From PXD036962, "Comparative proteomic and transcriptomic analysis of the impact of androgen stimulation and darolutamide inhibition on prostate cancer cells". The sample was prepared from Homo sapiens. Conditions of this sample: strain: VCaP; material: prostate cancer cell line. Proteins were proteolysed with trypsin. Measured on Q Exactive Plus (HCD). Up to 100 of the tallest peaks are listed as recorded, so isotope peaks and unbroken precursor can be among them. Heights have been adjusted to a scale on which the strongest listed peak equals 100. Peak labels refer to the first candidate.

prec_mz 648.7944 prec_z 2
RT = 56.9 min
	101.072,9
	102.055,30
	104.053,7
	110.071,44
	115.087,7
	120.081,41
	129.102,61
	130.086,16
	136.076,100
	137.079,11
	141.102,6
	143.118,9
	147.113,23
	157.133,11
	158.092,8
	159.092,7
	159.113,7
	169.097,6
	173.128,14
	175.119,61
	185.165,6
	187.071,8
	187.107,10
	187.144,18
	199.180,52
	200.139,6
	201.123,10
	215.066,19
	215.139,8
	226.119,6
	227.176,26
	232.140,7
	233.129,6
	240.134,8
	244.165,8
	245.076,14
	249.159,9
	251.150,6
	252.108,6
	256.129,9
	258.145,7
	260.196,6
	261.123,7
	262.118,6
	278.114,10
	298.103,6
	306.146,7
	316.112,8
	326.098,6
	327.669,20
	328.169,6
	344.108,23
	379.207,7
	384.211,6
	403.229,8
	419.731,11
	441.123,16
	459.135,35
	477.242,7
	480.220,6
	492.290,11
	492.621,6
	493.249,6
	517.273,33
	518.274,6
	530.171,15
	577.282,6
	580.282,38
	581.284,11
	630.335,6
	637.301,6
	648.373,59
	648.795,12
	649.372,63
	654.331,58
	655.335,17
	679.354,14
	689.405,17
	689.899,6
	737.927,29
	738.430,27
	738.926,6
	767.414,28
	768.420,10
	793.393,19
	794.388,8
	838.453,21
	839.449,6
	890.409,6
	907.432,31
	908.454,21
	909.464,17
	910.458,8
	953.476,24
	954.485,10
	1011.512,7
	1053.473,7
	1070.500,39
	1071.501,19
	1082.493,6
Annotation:
y1: 175.119
y3: 403.229
y4: 517.273
y5: 654.331
y5 2+: 327.669
y6: 767.414
y6 2+: 384.211
y7: 838.453
y7 2+: 419.731
y8: 953.476
y8 2+: 477.242
y10 2+: 577.282
b2: 215.066
b3: 344.108
b4: 459.135
b5: 530.171
y1-NH3: 158.092
y5-NH3: 637.301
b3-H2O: 326.098
b4-H2O: 441.123
a2: 187.071
a3: 316.112
precursor 2+: 648.795
internal-HNLD: 480.220
E immonium: 102.055
H immonium: 110.071
y5 2+ iso1: 328.169
y4 iso1: 518.274
y5 iso1: 655.335
y6 iso1: 768.420
y7 iso1: 839.449
y8 iso1: 954.485
Proposed peptide: (+27.99)-DAEDALHNLDR [80%]
Measured neutral mass: 1295.574 Da